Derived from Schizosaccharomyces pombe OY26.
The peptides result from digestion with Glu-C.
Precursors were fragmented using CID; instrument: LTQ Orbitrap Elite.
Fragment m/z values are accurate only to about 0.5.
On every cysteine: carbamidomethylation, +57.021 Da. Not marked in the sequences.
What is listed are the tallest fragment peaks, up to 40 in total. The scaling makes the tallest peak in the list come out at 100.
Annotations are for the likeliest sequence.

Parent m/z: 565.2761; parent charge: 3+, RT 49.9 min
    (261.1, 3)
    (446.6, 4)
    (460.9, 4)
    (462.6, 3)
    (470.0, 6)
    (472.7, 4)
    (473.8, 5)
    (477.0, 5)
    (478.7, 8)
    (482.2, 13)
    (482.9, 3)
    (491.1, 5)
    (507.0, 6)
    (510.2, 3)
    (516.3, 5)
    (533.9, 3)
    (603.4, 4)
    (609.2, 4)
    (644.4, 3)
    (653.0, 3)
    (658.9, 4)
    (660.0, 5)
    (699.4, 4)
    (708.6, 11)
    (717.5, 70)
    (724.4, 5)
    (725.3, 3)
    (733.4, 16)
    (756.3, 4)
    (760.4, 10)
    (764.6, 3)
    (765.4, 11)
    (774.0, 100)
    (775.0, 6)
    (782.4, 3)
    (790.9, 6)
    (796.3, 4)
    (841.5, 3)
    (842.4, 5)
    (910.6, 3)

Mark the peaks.
y2: 261.1
y7: 841.5
y13^2: 733.4
y14^2: 790.9
b6: 699.4
b7: 756.3
b12^2: 653.0
b13^2: 717.5
b13^3: 478.7
b14^2: 774.0
b13-H2O^2: 708.6

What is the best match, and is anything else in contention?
{"LDGRQEGPVQHSEIE": "99%"}

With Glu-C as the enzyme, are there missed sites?
2 left uncut: after E6 and E13.

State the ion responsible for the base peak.
The ion observed at m/z 774.0 is b14^2. It represents the first 14 residues (LDGRQEGPVQHSEI), charge 2+.

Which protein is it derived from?
Probable ubiquitin carboxyl-terminal hydrolase 1 (uch1, Q10171), residues 176 to 190.